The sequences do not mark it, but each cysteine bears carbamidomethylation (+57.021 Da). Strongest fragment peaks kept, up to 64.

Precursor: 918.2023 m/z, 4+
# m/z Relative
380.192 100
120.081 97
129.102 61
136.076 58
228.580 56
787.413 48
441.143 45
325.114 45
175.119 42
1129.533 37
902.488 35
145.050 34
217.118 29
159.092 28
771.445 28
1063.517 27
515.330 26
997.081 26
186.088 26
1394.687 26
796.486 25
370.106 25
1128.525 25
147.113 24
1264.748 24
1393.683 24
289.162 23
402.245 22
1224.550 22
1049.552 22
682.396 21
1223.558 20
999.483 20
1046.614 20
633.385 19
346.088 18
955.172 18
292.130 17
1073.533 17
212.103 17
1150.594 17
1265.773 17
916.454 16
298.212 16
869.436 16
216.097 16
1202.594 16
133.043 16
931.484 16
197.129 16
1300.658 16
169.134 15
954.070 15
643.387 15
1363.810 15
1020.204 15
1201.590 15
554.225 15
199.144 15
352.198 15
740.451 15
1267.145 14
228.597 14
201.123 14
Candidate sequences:
#1 PGGPAPGPNTGLGQVQGQLAGMYQGADTFMQQLLNR (high)
Mods: none
Molecular formula: C158H249N47O50S2
Calculated mass: 3668.7828 Da
Mass error: -0.7 ppm
Bonds covered: 15 of 35
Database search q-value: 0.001
From protein: Nck-associated protein 5-like (NCKAP5L, Q9HCH0)
Position in protein: 997-1032
Species: Homo sapiens
Labelled peaks:
m/z 175.119: y1
m/z 289.162: y2
m/z 402.245: y3
m/z 515.330: y4
m/z 643.387: y5
m/z 771.445: y6
m/z 902.488: y7
m/z 1049.552: y8
m/z 1150.594: y9
m/z 1393.683: y12
m/z 212.103: b3
m/z 380.192: b5
m/z 1073.533: b13
m/z 1201.590: b14
m/z 1300.658: b15
m/z 999.483: b12-17
m/z 352.198: a5
m/z 120.081: imm. F
m/z 136.076: imm. Y
m/z 1202.594: b14+i
m/z 1394.687: y12+i

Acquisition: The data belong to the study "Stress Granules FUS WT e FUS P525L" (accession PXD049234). The sample analysed here came from Homo sapiens. The sample: material: stress granule immunoprecipitate; genotype: FUS P525L; treatment: anti-GFP pull-down (GFP-G3BP1); stress: sodium arsenite 0.5 mM. Protease used: trypsin. Instrument: Orbitrap Exploris 480, HCD.